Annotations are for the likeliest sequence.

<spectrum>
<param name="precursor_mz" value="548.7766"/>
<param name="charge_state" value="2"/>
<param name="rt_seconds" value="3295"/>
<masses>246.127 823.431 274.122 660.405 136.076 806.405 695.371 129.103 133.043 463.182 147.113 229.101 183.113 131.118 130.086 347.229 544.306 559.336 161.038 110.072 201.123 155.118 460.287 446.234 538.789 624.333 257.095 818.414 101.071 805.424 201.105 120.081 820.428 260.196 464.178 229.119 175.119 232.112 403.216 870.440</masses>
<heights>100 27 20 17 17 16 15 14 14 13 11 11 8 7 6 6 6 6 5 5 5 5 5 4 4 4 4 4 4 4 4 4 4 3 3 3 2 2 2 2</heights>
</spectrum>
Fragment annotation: 147.113 is y1 +K | 260.196 is y2 +L | 347.229 is y3 +S | 624.333 is y5 +NY | 695.371 is y6 +A | 823.431 is y7 +Q | 274.122 is b2 +C[+57.0215]I | 129.103 is y1-18 | 130.086 is y1-17 | 805.424 is y7-18 | 806.405 is y7-17 | 403.216 is y7-18^2+ | 133.043 is a1 | 246.127 is a2 | 183.113 is int. SL-18 | 201.123 is int. SL | 101.071 is imm(Q) | 136.076 is imm(Y)
Putative IDs: {"C[+57.0215]IQANYSLK": "99%"}
Mods: carbamidomethylation on C1
Calculated monoisotopic mass: 1095.5383 Da
Error: +0.3 ppm
Intensity explained: 70%
Backbone bonds with an ion: 6 of 8
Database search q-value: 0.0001
Taxon: Macaca mulatta

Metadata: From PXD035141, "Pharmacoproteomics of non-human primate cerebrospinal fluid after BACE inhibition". Organism of origin: Macaca mulatta. Sample details: material: cerebrospinal fluid. Proteolysis was carried out with trypsin. Setup: Q Exactive, HCD.